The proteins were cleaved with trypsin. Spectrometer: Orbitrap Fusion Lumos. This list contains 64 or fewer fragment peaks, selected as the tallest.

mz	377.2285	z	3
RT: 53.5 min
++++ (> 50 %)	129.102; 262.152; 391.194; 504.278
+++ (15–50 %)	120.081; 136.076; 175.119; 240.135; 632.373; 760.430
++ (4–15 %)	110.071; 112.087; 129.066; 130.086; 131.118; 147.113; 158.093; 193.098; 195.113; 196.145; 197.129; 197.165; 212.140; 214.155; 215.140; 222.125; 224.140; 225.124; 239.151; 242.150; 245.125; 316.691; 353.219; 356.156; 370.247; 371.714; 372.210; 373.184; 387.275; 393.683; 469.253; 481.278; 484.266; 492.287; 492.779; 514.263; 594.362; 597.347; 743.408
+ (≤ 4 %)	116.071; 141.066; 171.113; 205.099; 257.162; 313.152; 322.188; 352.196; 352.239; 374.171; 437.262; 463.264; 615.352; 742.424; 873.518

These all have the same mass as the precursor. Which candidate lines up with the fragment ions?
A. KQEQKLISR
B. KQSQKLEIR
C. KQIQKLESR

Answer: C
Totals of matched b and y ions: 6 for A, 4 for B and 11 for C.

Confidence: firm, 99%
Peak assignments: 112.087 Imm-R-NH3; 120.081 b2-H2O++; 158.093 y1-NH3; 175.119 y1; 214.155 internal QI-CO; 239.151 b2-H2O; 240.135 b2-NH3; 242.150 internal QI; 245.125 y2-NH3; 257.162 b2; 262.152 y2; 316.691 y5++; 352.239 b3-H2O; 353.219 b3-NH3; 370.247 b3; 371.714 y6-H2O++; 372.210 y6-NH3++; 373.184 y3-H2O; 374.171 y3-NH3; 391.194 y3; 437.262 y7++; 481.278 b4-NH3; 492.287 y8-H2O++; 492.779 y8-NH3++; 504.278 y4; 615.352 y5-NH3; 632.373 y5; 742.424 y6-H2O; 743.408 y6-NH3; 760.430 y6; 873.518 y7